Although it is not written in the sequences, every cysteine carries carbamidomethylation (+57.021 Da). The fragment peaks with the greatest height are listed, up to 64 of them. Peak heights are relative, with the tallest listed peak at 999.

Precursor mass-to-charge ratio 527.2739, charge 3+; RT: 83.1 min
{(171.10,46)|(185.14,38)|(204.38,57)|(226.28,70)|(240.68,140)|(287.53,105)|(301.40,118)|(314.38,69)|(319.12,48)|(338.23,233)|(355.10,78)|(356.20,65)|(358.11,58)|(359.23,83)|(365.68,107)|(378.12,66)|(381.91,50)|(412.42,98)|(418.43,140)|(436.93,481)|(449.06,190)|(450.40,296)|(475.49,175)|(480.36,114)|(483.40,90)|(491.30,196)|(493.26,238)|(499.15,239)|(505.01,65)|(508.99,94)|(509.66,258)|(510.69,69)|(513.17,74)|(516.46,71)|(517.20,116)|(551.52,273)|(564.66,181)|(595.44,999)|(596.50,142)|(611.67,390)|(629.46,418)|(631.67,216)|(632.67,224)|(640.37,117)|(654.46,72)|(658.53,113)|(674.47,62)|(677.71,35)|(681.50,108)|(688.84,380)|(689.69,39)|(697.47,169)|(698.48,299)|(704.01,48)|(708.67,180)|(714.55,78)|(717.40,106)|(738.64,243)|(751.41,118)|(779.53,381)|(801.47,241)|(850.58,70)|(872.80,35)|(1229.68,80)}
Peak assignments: 204.38 = y2 +GK, 480.36 = y4 +EF, 240.68 = y4^2+, 595.44 = y5 +D, 355.10 = y6^2+ +I, 779.53 = y7 +A, 850.58 = y8 +A, 475.49 = y9^2+ +V, 365.68 = b7^2+, 801.47 = b8 +A, 872.80 = b9 +A, 436.93 = b9^2+, 493.26 = b10^2+ +I, 1229.68 = b12 +DE, 688.84 = b13^2+ +F, 596.50 = y5 isotope
Interpretation: FTDPAVVAAIDEFGK, 99%
Error: +4.4 ppm
Matched intensity: 36%
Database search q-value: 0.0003
Measured neutral mass: 1578.800 Da

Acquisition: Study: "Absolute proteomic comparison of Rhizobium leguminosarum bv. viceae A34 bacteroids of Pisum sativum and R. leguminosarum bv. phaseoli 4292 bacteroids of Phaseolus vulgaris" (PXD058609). The proteins underwent trypsin digestion. Acquired on LTQ Orbitrap with CID. Fragment masses are of low resolution, good to about 0.5 m/z.